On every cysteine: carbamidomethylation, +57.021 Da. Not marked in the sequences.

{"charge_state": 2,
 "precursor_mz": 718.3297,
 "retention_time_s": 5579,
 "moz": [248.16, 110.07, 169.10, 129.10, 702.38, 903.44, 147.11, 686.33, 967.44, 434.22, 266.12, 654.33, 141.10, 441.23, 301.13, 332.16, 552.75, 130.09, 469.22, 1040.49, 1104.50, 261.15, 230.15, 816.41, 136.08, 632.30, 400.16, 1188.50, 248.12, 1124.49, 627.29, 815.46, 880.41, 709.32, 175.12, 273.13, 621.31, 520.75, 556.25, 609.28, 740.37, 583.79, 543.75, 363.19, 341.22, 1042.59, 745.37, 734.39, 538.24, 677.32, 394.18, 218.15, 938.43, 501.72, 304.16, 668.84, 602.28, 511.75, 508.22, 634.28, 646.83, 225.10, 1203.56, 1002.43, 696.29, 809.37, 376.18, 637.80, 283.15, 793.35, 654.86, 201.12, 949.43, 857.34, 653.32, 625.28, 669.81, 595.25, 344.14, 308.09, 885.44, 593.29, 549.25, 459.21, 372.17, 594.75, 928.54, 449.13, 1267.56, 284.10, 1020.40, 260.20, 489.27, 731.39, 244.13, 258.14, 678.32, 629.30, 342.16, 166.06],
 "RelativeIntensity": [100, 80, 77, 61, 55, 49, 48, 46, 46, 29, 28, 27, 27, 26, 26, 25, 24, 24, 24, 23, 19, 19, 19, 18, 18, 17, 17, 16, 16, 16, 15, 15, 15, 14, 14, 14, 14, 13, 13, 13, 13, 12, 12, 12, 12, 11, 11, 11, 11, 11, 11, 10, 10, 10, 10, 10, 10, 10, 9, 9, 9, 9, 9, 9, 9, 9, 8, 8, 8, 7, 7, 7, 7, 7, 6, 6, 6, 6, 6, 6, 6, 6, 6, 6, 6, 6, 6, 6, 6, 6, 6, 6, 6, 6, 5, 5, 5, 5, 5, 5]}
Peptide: PAYHSALM(ox)DADTK
Reliability: confident
Lower-ranked matches: n/a
Elemental formula: C61H94N16O22S
Precursor error: -0.1 ppm
Bonds covered: 12 of 12
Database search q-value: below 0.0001
Precursor neutral mass: 1434.645 Da
Peak identities: 147.11 = y1 +K; 248.16 = y2 +T; 363.19 = y3 +D; 434.22 = y4 +A; 549.25 = y5 +D; 696.29 = y6 +M(ox); 809.37 = y7 +L; 880.41 = y8 +A; 967.44 = y9 +S; 1104.50 = y10 +H; 552.75 = y10^2; 1267.56 = y11 +Y; 634.28 = y11^2; 669.81 = y12^2 +A; 169.10 = b2 +PA; 332.16 = b3 +Y; 469.22 = b4 +H; 556.25 = b5 +S; 627.29 = b6 +A; 740.37 = b7 +L; 1002.43 = b9 +M(ox)D; 501.72 = b9^2; 1188.50 = b11 +AD; 594.75 = b11^2; 129.10 = y1-H2O; 130.09 = y1-NH3; 230.15 = y2-H2O; 745.37 = y7-CH4SO; 816.41 = y8-CH4SO; 903.44 = y9-CH4SO; 949.43 = y9-H2O; 1040.49 = y10-CH4SO; 520.75 = y10-CH4SO^2; 543.75 = y10-H2O^2; 1203.56 = y11-CH4SO; 602.28 = y11-CH4SO^2; 625.28 = y11-H2O^2; 637.80 = y12-CH4SO^2; 538.24 = b5-H2O; 609.28 = b6-H2O; 1124.49 = b11-CH4SO; 141.10 = a2; 441.23 = a4; 686.33 = p-CH4SO^2; 709.32 = p-H2O^2; 225.10 = int. HS; 273.13 = int. YH-CO; 301.13 = int. YH; 449.13 = int. M(ox)DAD; 110.07 = Imm-H; 136.08 = Imm-Y; 595.25 = b11^2 M+1
Likely interfering peptide: GAHQNIIPASTGAAK (2+, m/z 718.39): 218.15 = y2; 266.12 = b3; 394.18 = b4; 508.22 = b5; 621.31 = b6; 702.38 = y8; 734.39 = b7; 815.46 = y9; 928.54 = y10; 1042.59 = y11

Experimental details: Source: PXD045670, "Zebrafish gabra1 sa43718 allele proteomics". Source organism: Danio rerio. Recorded for this sample: material: whole brain homogenate. The digesting enzyme was trypsin. The measurements were made on Q Exactive.